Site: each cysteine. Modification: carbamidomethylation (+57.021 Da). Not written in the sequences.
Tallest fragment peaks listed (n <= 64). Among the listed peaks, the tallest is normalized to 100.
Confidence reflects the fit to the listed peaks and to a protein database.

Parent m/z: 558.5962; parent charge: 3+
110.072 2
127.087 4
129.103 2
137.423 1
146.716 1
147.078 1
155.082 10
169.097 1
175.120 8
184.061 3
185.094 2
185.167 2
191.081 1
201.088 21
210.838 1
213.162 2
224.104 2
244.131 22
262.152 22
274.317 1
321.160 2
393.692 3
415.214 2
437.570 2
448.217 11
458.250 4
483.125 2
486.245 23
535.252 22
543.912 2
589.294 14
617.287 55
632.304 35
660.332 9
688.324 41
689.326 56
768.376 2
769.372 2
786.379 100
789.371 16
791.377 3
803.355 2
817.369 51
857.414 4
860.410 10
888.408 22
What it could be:
* RGGSGAMAEAPGPSGESR, 99%
Calculated mass: 1672.7587 Da | Precursor error: +4.8 ppm | Share of listed intensity explained: 90% | Observed mass: 1672.767 Da
Explained peaks:
110.072 2 n/a
127.087 4 PG-CO internal
129.103 2 n/a
137.423 1 n/a
146.716 1 n/a
147.078 1 n/a
155.082 10 PG internal
169.097 1 AP internal
175.120 8 y1
184.061 3 n/a
185.094 2 PS internal
185.167 2 n/a
191.081 1 n/a
201.088 21 AE internal
210.838 1 n/a
213.162 2 n/a
224.104 2 n/a
244.131 22 n/a
262.152 22 y2
274.317 1 n/a
321.160 2 n/a
393.692 3 y8 2+
415.214 2 n/a
437.570 2 n/a
448.217 11 y4
458.250 4 a6
483.125 2 n/a
486.245 23 b6
535.252 22 y5
543.912 2 n/a
589.294 14 a7
617.287 55 b7
632.304 35 y6
660.332 9 a8
688.324 41 b8
689.326 56 y7
768.376 2 y8-H2O
769.372 2 n/a
786.379 100 y8
789.371 16 a9
791.377 3 n/a
803.355 2 n/a
817.369 51 b9
857.414 4 y9
860.410 10 a10
888.408 22 b10

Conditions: In terms of species, the sample is from Homo sapiens. The peptides come from proteins digested with trypsin. Ion dissociation was performed by HCD.